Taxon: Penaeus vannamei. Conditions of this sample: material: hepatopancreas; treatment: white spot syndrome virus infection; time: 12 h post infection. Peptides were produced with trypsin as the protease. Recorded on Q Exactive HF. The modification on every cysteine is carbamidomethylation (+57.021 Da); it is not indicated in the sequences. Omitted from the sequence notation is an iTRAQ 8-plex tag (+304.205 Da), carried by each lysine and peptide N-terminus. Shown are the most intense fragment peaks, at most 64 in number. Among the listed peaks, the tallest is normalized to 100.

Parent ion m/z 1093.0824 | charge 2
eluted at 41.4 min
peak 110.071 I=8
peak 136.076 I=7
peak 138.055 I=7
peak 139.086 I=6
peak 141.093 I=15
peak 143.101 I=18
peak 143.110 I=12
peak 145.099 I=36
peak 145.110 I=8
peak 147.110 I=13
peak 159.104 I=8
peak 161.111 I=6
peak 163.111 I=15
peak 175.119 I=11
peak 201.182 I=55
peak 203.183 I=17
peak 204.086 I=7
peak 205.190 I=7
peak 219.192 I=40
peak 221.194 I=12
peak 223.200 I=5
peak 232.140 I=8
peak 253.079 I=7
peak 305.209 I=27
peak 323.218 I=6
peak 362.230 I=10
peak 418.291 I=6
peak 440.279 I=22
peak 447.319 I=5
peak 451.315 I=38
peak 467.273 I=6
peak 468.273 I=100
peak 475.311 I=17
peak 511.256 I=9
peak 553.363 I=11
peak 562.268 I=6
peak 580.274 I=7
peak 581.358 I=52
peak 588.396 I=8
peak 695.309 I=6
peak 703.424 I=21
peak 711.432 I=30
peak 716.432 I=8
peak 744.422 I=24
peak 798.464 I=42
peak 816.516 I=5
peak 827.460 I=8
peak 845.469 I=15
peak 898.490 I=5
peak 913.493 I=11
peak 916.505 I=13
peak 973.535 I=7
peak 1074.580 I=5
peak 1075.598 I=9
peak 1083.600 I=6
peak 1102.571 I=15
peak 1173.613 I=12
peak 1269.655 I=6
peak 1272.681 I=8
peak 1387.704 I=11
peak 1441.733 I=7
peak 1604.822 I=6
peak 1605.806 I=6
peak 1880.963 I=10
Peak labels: 451.32 [y1+ +K] | 711.43 [y3+ +PY] | 798.46 [y4+ +S] | 913.49 [y5+ +D] | 1083.60 [y7+ +AV] | 1269.66 [y9+ +GE] | 1441.73 [y11+ +TA] | 1604.82 [y12+ +Y] | 468.27 [b1+ +Y] | 581.36 [b2+ +I] | 744.42 [b3+ +Y] | 845.47 [b4+ +T] | 916.51 [b5+ +A] | 973.54 [b6+ +G] | 1102.57 [b7+ +E] | 1173.61 [b8+ +A] | 1272.68 [b9+ +V] | 1387.70 [b10+ +D] | 827.46 [b4-H2O+] | 898.49 [b5-H2O+] | 440.28 [a1+] | 553.36 [a2+] | 716.43 [a3+] | 1074.58 [a7+] | 136.08 [immonium Y]
Interpretation: YIYTAGEAVDSPYK
Reliability: 99%
Modified residues: only the fixed ones
Molecular formula: C87[13C]14H153N21[15N]2O30
Precursor error: -2.8 ppm
Matched intensity: 49%
Bonds covered: 12 of 13
From protein: Alanine--tRNA ligase (C7M84_024675, A0A3R7PZK5)
Location: 517-530
Precursor neutral mass: 2184.150 Da